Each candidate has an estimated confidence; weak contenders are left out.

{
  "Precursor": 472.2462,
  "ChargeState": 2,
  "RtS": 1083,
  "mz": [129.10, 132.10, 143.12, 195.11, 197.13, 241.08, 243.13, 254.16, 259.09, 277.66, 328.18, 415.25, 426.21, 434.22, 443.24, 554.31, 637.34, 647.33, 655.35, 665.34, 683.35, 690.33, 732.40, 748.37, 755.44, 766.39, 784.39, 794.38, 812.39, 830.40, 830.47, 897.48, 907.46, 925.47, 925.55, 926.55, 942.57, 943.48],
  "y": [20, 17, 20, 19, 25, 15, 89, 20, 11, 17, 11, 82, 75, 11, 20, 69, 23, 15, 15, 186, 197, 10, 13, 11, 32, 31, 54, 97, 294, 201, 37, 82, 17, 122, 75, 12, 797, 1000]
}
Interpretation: PRGDKEEL - 0.99
Mods: none
Molecular formula: C39H66N12O15
Mass error: +0.8 ppm
Bond coverage: 5 of 7
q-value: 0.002
From protein: Interleukin-32 (IL32, P24001)
Location: 215-222
Protein's organism: Homo sapiens
Order not fixed by the main ion series: P1-R2, G3-D4
Explained peaks: y1 = 132.10; y2-18 = 243.13; b2 = 254.16; b5^2 = 277.66; b4 = 426.21; b5 = 554.31; a6 = 655.35; b6-18 = 665.34; b6 = 683.35; y6 = 690.33; a7 = 784.39; b7-18 = 794.38; b7 = 812.39; precursor = 943.48

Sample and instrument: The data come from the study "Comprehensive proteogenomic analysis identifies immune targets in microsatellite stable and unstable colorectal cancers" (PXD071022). Species sampled: Homo sapiens. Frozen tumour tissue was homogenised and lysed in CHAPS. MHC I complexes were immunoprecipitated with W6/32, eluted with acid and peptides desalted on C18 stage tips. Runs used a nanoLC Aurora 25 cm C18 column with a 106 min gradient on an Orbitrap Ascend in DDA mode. Recorded for this sample: material: primary tumor tissue (colon); clinical group: colorectal adenocarcinoma; extract: HLA class I peptides (W6/32 immunoprecipitation). These are peptides measured without any protease digest. Data were collected on Orbitrap Ascend.